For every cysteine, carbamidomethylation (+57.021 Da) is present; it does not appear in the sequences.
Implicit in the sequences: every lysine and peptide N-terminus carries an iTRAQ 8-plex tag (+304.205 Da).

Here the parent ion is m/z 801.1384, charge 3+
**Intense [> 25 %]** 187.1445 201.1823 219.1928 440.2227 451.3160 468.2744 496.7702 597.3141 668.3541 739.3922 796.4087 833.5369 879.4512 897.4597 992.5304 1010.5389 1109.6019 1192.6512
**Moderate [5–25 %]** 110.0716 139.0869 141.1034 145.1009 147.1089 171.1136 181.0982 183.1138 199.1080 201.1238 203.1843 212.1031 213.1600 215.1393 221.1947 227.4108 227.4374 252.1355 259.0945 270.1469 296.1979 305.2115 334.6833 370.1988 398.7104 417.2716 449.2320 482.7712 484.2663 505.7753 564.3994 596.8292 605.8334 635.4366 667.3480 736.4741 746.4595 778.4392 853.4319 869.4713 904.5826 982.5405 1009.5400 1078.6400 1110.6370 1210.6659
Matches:
  YEAAGTLVTLSSAPTAIK: strong
Share of listed intensity explained: 66% | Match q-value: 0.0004 | Neutral mass: 2400.393 Da | Stretches of unproven order: none
Peaks accounted for: y5 (833.5369), b6 (897.4597), b6-H2O (879.4512), y1 (451.3160), b7 (1010.5389), b3 (668.3541), b4 (739.3922), b5 (796.4087), b2 (597.3141), b9-H2O (1192.6512), b1 (468.2744), b7-H2O (992.5304), b8 (1109.6019), internal TL-CO (187.1445), y2 (564.3994), y3 (635.4366), internal VT (201.1238), y4 (736.4741), tag ion (305.2115), internal PT-CO (171.1136), internal TL (215.1393), y5²⁺ (417.2716), internal PT-H2O (181.0982), internal VT-H2O (183.1138), y8 (1078.6400), internal PT (199.1080), b9 (1210.6659), y6 (904.5826), a7 (982.5405), internal LV (213.1600)

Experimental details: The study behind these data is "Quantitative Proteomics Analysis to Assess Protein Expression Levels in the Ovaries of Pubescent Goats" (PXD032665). Sample from Capra hircus. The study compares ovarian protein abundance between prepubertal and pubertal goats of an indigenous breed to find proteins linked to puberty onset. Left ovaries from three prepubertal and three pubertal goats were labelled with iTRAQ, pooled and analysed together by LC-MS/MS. Experimental condition: strain: Anhui white goat; material: ovary; itraq mix: prepubertal and pubertal ovaries. Protease: trypsin. Which instrument? Q Exactive HF.